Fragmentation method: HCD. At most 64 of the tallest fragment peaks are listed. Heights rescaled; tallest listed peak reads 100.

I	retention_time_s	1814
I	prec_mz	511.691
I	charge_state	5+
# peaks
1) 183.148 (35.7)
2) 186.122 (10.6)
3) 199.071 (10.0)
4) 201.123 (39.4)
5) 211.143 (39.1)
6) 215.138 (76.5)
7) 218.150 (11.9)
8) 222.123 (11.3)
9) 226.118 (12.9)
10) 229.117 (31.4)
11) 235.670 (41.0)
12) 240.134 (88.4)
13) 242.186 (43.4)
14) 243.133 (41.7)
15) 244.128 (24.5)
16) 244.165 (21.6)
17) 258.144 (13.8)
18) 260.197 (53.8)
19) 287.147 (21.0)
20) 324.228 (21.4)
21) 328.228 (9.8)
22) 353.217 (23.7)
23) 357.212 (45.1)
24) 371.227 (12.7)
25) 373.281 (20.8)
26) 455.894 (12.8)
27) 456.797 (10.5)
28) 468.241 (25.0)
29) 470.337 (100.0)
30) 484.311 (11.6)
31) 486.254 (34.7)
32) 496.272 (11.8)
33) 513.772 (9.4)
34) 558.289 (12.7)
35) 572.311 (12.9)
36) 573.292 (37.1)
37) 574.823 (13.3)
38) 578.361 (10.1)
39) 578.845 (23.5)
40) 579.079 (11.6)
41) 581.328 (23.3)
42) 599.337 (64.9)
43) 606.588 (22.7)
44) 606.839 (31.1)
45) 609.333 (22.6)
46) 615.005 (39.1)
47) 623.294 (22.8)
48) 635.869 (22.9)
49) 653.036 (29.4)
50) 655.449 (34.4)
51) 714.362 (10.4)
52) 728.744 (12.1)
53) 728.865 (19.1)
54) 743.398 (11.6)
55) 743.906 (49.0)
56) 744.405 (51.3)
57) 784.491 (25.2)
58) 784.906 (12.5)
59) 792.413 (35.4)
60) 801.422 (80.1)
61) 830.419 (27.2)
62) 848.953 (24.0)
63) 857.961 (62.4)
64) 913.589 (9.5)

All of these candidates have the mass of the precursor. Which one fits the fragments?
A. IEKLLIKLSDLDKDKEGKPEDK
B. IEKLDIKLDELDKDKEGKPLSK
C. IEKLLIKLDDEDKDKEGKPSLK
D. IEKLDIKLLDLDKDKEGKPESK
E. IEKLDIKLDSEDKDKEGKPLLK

IEKLDIKLDSEDKDKEGKPLLK, labeled E. Matches (b and y ions) = 4 for A, 11 for B, 5 for C, 9 for D and 21 for E.

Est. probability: 0.99
Labelled peaks:
- 183.148: int(PL-28)
- 186.122: int(GK)
- 201.123: int(LD-28)
- 211.143: int(PL)
- 215.138: a2
- 229.117: int(LD)
- 235.670: y4^2+
- 240.134: int(EK-18)
- 242.186: y2-18
- 243.133: b2
- 244.128: int(DK)
- 258.144: int(EK)
- 260.197: y2
- 324.228: int(PLL)
- 328.228: y6^2+
- 353.217: b3-18
- 357.212: int(KLD)
- 371.227: b3
- 373.281: y3
- 456.797: y8^2+
- 470.337: y4
- 484.311: b4
- 486.254: int(EKLD)
- 496.272: y13^3+
- 572.311: y15^3+
- 578.361: y10^2+
- 581.328: b5-18
- 599.337: b5
- 615.005: y16^3+
- 635.869: y11^2+
- 655.449: y6
- 728.744: y19^3+
- 743.906: y13^2+
- 744.405: y13^2+ iso1
- 784.491: y7
- 792.413: y14-18^2+
- 801.422: y14^2+
- 848.953: y15-18^2+
- 857.961: y15^2+